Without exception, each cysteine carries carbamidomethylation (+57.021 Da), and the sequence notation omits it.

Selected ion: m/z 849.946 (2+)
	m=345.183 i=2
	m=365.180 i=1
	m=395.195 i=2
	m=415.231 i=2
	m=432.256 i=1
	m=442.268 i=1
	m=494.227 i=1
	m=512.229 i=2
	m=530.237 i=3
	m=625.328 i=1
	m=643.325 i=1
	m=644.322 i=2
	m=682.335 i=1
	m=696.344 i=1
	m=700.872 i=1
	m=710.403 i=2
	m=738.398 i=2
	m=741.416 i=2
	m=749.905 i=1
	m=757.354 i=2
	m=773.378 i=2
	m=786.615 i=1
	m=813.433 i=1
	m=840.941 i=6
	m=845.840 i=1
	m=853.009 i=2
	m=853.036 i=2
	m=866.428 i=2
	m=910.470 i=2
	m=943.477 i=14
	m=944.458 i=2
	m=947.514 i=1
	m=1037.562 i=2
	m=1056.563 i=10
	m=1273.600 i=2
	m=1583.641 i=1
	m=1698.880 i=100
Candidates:
1) EAVTEILGIEPDREK | 99%
Modifications: none; Share of listed intensity explained: 82%; Backbone bonds with an ion: 8 of 14; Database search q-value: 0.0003; From protein: Translin (Tsn, Q62348); Residues: 117-131; Protein's organism: Mus musculus; Residues whose order the peaks leave open: E1-A2, V3-E5, P11-D12, R13-K15
Annotation:
prec	1698.880
y8	943.477
y9	1056.563
prec-18^2	840.941
b5	530.237
y6	773.378
y3-17	415.231
y5	644.322
b10-18	1037.562
b7-18	738.398
b5-18	512.229
y3	432.256
y13^2	749.905
b8	813.433
b6	643.325

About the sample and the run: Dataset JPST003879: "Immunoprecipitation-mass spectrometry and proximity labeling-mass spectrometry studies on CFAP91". Sample: Mus musculus. Recorded for this sample: method: nanoLC-MS/MS, timsTOF Pro. The enzyme used for digestion was trypsin.